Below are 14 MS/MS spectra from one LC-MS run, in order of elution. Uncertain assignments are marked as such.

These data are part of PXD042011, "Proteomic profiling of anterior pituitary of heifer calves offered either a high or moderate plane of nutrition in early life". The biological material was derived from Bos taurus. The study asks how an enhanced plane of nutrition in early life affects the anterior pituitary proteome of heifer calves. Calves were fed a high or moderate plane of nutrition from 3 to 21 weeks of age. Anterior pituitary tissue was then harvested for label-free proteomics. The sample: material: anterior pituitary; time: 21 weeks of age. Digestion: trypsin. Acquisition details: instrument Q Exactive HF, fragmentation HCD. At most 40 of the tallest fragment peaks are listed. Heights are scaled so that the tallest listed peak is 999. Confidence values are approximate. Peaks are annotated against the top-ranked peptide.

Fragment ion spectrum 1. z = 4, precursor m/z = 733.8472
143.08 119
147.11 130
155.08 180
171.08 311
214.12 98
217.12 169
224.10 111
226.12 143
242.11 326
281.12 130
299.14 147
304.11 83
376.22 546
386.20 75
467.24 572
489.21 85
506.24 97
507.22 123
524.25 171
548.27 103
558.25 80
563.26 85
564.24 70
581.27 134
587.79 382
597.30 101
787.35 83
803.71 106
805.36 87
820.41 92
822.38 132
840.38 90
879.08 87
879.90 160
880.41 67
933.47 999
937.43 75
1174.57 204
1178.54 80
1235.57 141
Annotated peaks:
  933.47 y10
  467.24 y10 2+
  376.22 y4
  587.79 y13 2+
  242.11 b3
  171.08 P[Oxidation]G internal
  1174.57 y13
  155.08 b2
  524.25 b6
  879.90 b20 2+
  299.14 b4
  226.12 PQ internal
  581.27 b7
  822.38 b10
  281.12 b4-H2O
  147.11 y1
  507.22 b6-NH3
  143.08 P[Oxidation]G-CO internal
  224.10 b3-H2O
  803.71 y27 3+
  548.27 y6
  214.12 a3
  506.24 b6-H2O
  820.41 y9
  805.36 b10-NH3
  563.26 b7-H2O
  558.25 P[Oxidation]GSKGD internal
  386.20 P[Oxidation]GSK internal
  564.24 b7-NH3
Peptide: GPSGPQGPSGPP[Oxidation]GPKGNSGEP[Oxidation]GAP[Oxidation]GSKGDTGAK
Estimated confidence: 0.35

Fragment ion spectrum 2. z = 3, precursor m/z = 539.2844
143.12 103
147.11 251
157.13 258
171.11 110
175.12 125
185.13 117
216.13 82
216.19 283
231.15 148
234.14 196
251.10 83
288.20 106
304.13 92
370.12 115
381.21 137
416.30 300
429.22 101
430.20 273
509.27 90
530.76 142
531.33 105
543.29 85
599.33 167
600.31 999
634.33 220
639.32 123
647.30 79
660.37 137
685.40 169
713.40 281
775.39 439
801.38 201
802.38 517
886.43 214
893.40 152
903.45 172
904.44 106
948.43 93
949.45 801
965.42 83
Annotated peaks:
  600.31 b6
  775.39 y6
  416.30 y3
  713.40 b7
  430.20 b4
  147.11 y1
  886.43 y7-NH3
  903.45 y7
  685.40 a7
  660.37 y5
  531.33 y4
  543.29 b5
Peptide: RSGQ[Deamidated]LGLQDEDLRK
Estimated confidence: 0.95

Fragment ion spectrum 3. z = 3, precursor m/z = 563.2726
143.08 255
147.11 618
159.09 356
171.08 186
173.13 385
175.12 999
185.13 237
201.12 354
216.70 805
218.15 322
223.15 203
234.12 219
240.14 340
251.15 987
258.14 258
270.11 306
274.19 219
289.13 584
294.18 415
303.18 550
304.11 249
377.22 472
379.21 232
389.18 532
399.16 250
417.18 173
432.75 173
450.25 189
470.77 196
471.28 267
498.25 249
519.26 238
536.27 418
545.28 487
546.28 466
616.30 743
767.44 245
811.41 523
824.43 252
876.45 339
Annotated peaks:
  616.30 y6
  147.11 y1
  811.41 b8
  201.12 y2-NH3
  218.15 y2
Peptide: [Carbamidomethyl]-GTVRPAGDFNPDADAK
Estimated confidence: 0.25
Other possibilities: GTVRPAGD[Carbamidomethyl]FNPDADAK - 0.05
Localization is not certain.

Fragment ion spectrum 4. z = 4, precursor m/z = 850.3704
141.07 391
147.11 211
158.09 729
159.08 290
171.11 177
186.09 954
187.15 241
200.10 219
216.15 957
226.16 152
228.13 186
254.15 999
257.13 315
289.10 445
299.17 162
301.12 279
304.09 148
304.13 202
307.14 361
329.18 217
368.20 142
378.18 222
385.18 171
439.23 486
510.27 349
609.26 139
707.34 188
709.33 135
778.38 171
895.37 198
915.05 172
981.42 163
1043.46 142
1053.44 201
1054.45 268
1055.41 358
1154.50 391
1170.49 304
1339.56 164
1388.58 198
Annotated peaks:
  254.15 b3-H2O
  186.09 GGA internal
  439.23 b6-H2O
  141.07 b2-H2O
  307.14 y2
  1055.41 y9
  510.27 b7-H2O
  257.13 GGAA internal
  1170.49 y20 2+
  159.08 b2
  378.18 y3
  200.10 GAA internal
  329.18 b4
  147.11 y1
  1388.58 y12
  895.37 y8
  228.13 LGG internal
  299.17 QLG internal
  368.20 b5-H2O
  609.26 y5
Peptide: GTLGGAAQC[Carbamidomethyl]QLGNGQC[Carbamidomethyl]FC[Carbamidomethyl]KPHVC[Carbamidomethyl]GQTC[Carbamidomethyl]AAC[Carbamidomethyl]K selected as M+2
Estimated confidence: 0.85

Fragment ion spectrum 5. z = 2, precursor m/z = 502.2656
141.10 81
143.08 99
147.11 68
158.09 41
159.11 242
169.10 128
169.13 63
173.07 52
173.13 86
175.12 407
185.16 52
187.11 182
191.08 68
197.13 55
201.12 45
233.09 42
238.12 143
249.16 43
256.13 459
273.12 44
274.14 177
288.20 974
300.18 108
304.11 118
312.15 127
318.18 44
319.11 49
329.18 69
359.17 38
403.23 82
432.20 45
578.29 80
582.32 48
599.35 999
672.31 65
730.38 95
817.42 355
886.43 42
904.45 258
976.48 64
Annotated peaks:
  599.35 y5
  288.20 y2
  256.13 b3-H2O
  175.12 y1
  817.42 y7
  904.45 y8
  159.11 a2
  187.11 b2
  274.14 b3
  169.10 b2-H2O
  312.15 PVD internal
  300.18 y5 2+
  730.38 y6
  403.23 y3
  169.13 PV-CO internal
  197.13 PV internal
  582.32 y5-NH3
  158.09 y1-NH3
Peptide: VSSMPVDIR
Estimated confidence: 0.99

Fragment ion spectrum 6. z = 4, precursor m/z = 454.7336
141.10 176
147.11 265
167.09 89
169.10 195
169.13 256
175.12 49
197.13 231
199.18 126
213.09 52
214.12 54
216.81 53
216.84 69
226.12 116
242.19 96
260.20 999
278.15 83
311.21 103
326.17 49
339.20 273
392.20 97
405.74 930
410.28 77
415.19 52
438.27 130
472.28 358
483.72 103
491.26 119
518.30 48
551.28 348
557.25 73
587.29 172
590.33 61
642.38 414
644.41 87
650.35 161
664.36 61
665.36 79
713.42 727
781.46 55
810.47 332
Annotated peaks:
  147.11 y1
  491.26 y4
  483.72 b6 2+
  392.20 y3
  278.15 y2
  557.25 b7 2+
  590.33 y5
  415.19 b5 2+
Peptide: YREWH[Carbamidomethyl]HFLVVNMK
Estimated confidence: 0.15
Other possibilities: [Carbamidomethyl]-YREWHHFLVVNMK - 0.15
Localization is not certain.

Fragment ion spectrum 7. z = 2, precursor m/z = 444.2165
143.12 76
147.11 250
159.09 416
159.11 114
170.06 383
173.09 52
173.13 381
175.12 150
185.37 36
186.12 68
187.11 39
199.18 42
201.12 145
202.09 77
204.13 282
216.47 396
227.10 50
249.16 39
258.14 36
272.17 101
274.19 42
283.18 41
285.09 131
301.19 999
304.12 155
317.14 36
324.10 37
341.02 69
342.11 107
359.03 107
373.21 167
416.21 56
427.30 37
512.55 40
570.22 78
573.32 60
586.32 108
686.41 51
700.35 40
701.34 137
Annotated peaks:
  301.19 y3
  159.09 imm. W
  204.13 y2
  147.11 y1
  701.34 y7
  586.32 y6
  186.12 y2-H2O
  416.21 y4
  283.18 y3-H2O
  187.11 y2-NH3
Peptide: WDGLDPGK
Estimated confidence: 0.99

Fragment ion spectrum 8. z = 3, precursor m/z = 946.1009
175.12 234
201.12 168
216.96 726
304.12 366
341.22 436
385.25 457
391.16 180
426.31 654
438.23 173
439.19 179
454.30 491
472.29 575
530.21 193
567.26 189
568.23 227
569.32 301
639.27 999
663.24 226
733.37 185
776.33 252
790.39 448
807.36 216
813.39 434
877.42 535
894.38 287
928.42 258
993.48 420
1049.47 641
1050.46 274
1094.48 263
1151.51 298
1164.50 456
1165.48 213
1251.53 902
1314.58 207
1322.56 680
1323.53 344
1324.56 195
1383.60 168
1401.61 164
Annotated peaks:
  639.27 b6
  1251.53 y12
  1322.56 y13
  1049.47 y10
  472.29 y4
  877.42 y8
  385.25 y3
  1164.50 y11
  790.39 y7
  993.48 b10
  894.38 b9
  175.12 y1
  568.23 b5
  807.36 b8
  1314.58 b13
  567.26 b12-H2O 2+
  733.37 y6
  439.19 b4
  1383.60 b14-H2O
  201.12 VT internal
  1401.61 b14
Peptide: HSDVEAPASVTGYSLASDGDSGTC[Carbamidomethyl]SPLR
Estimated confidence: 0.90

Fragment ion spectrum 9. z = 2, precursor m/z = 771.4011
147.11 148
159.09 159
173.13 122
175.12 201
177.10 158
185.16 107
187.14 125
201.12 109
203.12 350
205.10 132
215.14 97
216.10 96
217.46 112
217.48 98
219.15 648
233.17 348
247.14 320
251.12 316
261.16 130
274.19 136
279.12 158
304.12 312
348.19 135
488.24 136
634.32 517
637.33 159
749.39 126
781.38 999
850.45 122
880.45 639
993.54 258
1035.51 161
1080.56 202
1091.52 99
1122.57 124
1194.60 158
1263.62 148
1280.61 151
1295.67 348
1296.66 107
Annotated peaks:
  781.38 y7
  219.15 a2
  880.45 y8
  634.32 y6
  1295.67 y12
  247.14 b2
  304.12 TSD internal
  993.54 y9
  1080.56 y10
  1194.60 y11
  177.10 FG-CO internal
  274.19 y2
  348.19 b3
  205.10 FG internal
  173.13 SL-CO internal
  201.12 SL internal
  216.10 TN internal
Peptide: VFTNSLVFGTSDRV
Estimated confidence: 0.99

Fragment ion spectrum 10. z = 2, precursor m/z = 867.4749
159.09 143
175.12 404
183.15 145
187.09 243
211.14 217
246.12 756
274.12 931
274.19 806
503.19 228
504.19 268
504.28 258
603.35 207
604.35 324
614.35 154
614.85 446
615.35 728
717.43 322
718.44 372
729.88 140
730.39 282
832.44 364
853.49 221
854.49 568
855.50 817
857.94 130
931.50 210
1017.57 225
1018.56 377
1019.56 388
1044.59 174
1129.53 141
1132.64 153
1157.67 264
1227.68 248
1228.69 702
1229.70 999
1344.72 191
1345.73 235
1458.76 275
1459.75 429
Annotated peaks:
  175.12 y1
  832.44 y8
  604.35 y6
  1157.67 y11
  931.50 y9
  1044.59 y10
Peptide: GYNQILIVPMGATSIR selected as M+1
Estimated confidence: 0.90

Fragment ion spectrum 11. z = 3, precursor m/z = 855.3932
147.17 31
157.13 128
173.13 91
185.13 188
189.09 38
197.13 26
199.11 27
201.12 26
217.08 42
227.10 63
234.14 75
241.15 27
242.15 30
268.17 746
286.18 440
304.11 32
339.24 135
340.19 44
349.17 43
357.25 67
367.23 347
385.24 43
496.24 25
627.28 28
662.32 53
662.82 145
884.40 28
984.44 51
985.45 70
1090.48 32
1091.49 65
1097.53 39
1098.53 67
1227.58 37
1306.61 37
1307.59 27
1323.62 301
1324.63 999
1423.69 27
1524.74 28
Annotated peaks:
  268.17 b3
  349.17 y6 2+
  1306.61 b14
  1090.48 y22 2+
Peptide: LGPDETGDPRGGGPGASQSEGGDHRR selected as M+2
Estimated confidence: 0.25
Other possibilities: KFMIQGGDFSNQNGTGGESIYGEK - 0.15
The evidence is split between these peptides.

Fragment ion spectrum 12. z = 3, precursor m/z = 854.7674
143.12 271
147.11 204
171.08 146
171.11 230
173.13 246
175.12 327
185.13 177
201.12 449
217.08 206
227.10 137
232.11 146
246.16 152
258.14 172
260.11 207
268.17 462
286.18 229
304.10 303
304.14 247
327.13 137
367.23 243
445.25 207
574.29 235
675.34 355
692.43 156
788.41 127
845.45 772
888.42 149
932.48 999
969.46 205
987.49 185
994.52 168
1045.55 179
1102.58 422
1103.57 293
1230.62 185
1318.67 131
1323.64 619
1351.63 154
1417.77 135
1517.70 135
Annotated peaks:
  932.48 y9
  845.45 y8
  201.12 IS internal
  1102.58 y11
  675.34 y6
  175.12 y1
  143.12 AV-CO internal
  173.13 IS-CO internal
  574.29 y5
  171.11 AV internal
  445.25 y4
  260.11 b2
  217.08 SE internal
  969.46 b9-H2O
  1230.62 y13
  987.49 b9
  1045.55 y10
  258.14 VSA internal
  246.16 y2
  888.42 b8
  232.11 a2
  788.41 y7
Peptide: QMPTSETIVSAVSGAGISGITEAQAR selected as M+1
Estimated confidence: 0.99

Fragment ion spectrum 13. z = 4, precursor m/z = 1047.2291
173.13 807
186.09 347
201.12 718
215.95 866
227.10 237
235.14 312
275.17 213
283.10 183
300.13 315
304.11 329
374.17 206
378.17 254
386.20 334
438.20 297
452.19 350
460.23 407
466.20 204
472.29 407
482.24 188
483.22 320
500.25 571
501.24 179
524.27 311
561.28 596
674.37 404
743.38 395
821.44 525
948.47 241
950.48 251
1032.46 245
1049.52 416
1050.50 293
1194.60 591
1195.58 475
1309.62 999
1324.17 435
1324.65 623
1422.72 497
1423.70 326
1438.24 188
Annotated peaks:
  1309.62 y11
  1324.65 b12-H2O
  1195.58 y10
  304.11 b3
Peptide: SDTSGHFERLLVSMC[Carbamidomethyl]QGNRDEN[Deamidated]QNVNHQLAQEDAQR selected as M+1
Estimated confidence: 0.15
Other possibilities: SDTSGHFERLLVSMC[Carbamidomethyl]QGN[Deamidated]RDENQNVNHQLAQEDAQR selected as M+1 - 0.15; SDTSGHFERLLVSMC[Carbamidomethyl]QGNRDENQNVNHQLAQEDAQR selected as M+2 - 0.10; SDTSGHFERLLVSMC[Carbamidomethyl]QGNRDENQN[Deamidated]VNHQLAQEDAQR selected as M+1 - 0.05
A deamidated peptide is hard to tell from a heavier isotope of the unmodified one.

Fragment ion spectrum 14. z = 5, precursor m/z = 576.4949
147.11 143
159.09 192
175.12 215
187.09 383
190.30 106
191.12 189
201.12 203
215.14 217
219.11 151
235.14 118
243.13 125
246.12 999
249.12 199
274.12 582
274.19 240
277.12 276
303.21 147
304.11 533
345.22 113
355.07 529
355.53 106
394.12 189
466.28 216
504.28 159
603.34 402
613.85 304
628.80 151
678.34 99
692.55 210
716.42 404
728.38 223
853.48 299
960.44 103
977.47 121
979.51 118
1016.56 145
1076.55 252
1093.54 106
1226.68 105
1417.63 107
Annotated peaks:
  716.42 y5
  603.34 y4
  1076.55 b10
  215.14 a2
  466.28 y3
  394.12 YDD internal
  628.80 y9 2+
  303.21 y2
  147.11 y1
  243.13 b2
  1093.54 y8
  678.34 y10 2+
Peptide: LELVHQGPMAVAFEVYDDFLHYRK selected as M+1
Estimated confidence: 0.90